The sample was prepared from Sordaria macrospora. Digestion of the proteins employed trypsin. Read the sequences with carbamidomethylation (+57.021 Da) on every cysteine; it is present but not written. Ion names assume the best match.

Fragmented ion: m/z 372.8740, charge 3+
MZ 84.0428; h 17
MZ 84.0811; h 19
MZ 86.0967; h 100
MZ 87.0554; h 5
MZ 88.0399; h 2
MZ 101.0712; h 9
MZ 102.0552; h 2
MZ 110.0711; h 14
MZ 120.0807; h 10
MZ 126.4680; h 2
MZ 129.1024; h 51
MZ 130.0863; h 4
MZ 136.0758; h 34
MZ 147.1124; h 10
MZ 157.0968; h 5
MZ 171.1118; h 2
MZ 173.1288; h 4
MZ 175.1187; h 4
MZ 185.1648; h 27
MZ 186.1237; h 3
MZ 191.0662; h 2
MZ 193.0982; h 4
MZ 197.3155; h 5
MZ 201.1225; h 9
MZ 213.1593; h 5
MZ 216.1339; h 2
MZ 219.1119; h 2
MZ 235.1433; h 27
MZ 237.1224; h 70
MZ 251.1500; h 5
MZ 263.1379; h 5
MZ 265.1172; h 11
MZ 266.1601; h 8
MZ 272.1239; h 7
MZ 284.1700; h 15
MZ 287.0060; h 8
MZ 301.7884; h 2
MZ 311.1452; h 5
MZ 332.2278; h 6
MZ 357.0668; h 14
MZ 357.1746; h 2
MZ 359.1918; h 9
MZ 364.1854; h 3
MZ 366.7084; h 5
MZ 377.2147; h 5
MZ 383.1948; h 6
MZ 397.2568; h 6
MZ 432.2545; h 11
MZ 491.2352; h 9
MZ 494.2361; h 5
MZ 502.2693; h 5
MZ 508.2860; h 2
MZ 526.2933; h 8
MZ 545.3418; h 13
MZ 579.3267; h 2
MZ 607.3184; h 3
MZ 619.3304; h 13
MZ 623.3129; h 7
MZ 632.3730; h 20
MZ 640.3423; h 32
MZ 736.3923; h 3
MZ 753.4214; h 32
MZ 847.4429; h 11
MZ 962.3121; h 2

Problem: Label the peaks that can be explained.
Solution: 147.11 [y1], 284.17 [y2], 397.26 [y3], 526.29 [y4], 640.34 [y5], 753.42 [y6], 377.21 [y6^2], 508.29 [y8^2], 265.12 [b2], 364.19 [b3], 129.10 [y1-18], 130.09 [y1-17], 266.16 [y2-18], 623.31 [y5-17], 736.39 [y6-17], 237.12 [a2], 185.16 [int VL-28], 213.16 [int VL], 235.14 [int YV-28], 251.15 [int LH], 263.14 [int YV], 357.17 [int LNE], 494.24 [int NELH], 84.04 [imm E-18], 84.08 [imm K-17], 86.10 [imm L/I], 87.06 [imm N], 102.06 [imm E], 110.07 [imm H], 136.08 [imm Y]

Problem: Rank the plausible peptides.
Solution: TYVLNELHK, probability 99%

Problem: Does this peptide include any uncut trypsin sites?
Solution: No missed cleavages.

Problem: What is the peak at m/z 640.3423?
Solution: The ion observed at m/z 640.3423 is y5. It represents the last 5 residues (NELHK), charge 1+.